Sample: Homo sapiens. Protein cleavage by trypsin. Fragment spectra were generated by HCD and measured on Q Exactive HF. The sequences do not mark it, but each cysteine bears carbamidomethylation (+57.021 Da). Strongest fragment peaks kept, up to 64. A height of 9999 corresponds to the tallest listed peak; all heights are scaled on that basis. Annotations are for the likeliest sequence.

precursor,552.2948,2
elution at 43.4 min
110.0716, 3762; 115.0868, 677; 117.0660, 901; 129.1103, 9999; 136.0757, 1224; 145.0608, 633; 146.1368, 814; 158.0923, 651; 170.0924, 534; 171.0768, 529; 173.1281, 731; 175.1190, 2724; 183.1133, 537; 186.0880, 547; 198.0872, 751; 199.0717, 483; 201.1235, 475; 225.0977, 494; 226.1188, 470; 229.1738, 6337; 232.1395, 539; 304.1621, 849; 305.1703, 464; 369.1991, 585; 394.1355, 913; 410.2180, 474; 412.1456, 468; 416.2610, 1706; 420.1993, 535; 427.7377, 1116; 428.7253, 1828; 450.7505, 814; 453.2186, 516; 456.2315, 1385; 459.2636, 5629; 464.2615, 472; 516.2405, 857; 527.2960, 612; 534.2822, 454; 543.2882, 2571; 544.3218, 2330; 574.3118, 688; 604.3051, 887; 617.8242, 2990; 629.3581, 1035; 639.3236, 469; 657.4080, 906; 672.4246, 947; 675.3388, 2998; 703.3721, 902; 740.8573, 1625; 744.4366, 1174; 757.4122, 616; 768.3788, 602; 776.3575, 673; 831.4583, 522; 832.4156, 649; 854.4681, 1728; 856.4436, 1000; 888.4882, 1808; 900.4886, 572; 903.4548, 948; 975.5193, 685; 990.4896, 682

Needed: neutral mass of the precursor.
1102.575 Da, i.e. (m/z − 1.00728) × 2.

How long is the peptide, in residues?
Number of residues: 11.

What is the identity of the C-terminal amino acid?
Arginine [R].

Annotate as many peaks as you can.
175.1190	y_1
416.2610	y_4
544.3218	y_5
657.4080	y_6
744.4366	y_7
888.4882	y_9
975.5193	y_10
158.0923	y_1-17
527.2960	y_5-17
198.0872	b_2-18
199.0717	b_2-17
543.2882	p-18^2

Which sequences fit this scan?
1) QSGSSIQGALR: high

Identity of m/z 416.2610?
mz=416.2610; ion=y_4; description=the last 4 residues (GALR), charge 1+

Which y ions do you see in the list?
y1, y4, y5, y6, y7, y9 and y10.

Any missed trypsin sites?
None were missed.

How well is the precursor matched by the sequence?
Theoretical m/z 552.2938; mass error +1.8 ppm.